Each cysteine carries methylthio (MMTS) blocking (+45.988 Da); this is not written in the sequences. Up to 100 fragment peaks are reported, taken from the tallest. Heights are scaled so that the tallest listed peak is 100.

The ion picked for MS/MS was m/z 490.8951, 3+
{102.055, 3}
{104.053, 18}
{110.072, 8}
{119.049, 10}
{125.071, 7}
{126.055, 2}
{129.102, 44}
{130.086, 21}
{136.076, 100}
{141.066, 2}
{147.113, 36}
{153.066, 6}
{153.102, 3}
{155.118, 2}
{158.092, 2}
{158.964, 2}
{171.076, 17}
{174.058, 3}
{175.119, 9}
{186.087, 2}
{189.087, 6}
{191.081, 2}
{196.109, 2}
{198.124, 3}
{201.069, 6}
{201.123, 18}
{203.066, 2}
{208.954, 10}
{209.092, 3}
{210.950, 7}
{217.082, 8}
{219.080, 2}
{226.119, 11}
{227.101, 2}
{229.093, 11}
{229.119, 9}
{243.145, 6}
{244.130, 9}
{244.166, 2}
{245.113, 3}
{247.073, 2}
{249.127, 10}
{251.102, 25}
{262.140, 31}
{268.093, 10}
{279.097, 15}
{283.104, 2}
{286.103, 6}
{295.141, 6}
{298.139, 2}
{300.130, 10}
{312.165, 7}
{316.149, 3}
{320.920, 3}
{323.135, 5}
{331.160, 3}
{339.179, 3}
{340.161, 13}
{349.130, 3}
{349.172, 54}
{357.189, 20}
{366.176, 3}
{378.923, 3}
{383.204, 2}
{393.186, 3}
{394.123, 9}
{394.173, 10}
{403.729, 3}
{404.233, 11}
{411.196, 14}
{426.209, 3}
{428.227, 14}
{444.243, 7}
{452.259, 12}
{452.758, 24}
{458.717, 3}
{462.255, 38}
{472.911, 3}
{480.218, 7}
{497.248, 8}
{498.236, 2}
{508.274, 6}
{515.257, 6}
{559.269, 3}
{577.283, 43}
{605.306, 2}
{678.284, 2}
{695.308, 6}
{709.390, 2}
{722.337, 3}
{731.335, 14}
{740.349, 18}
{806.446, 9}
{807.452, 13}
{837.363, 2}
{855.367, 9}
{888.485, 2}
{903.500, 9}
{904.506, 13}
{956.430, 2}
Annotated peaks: 147.11 -> y1; 262.14 -> y2; 349.17 -> y3; 462.26 -> y4; 577.28 -> y5; 740.35 -> y6; 855.37 -> y7; 956.43 -> y8; 243.15 -> b2; 357.19 -> b3; 428.23 -> b4; 515.26 -> b5; 731.34 -> b7; 129.10 -> y1-H2O; 130.09 -> y1-NH3; 244.13 -> y2-H2O; 245.11 -> y2-NH3; 331.16 -> y3-H2O; 444.24 -> y4-H2O; 559.27 -> y5-H2O; 722.34 -> y6-H2O; 837.36 -> y7-H2O; 226.12 -> b2-NH3; 339.18 -> b3-H2O; 340.16 -> b3-NH3; 411.20 -> b4-NH3; 497.25 -> b5-H2O; 498.24 -> b5-NH3; 249.13 -> b5-H2O^2+; 158.09 -> int NA-CO; 171.08 -> int ST-H2O; 186.09 -> int NA; 189.09 -> int ST; 201.12 -> int LS; 203.07 -> int SD; 217.08 -> int TD; 229.09 -> int NN; 229.12 -> int DL; 251.10 -> int DY-CO; 279.10 -> int DY; 298.14 -> int DLS-H2O; 300.13 -> int NNA; 316.15 -> int DLS; 394.12 -> int DYD; 136.08 -> Imm-Y
Match: KNNASTDYDLSDK
Confidence in the match: confident, 99%
Mods: none; Formula: C60H95N17O26; Calculated mass: 1469.6634 Da; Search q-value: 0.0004; Termini: one end was not made by the enzyme; Residues the ladder does not order: K1-N2

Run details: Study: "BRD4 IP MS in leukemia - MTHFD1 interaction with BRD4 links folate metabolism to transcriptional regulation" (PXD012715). The sample material stems from Homo sapiens. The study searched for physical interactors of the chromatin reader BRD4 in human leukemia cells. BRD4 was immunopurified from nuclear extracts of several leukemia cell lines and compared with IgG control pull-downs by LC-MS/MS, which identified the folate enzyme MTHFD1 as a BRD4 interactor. Experimental condition: material: nuclear extract of leukemia cells; treatment: anti-BRD4 pull-down; extract: BRD4 immunopurification, on-bead digest. The peptides come from proteins digested with trypsin. These are HCD spectra acquired on Q Exactive.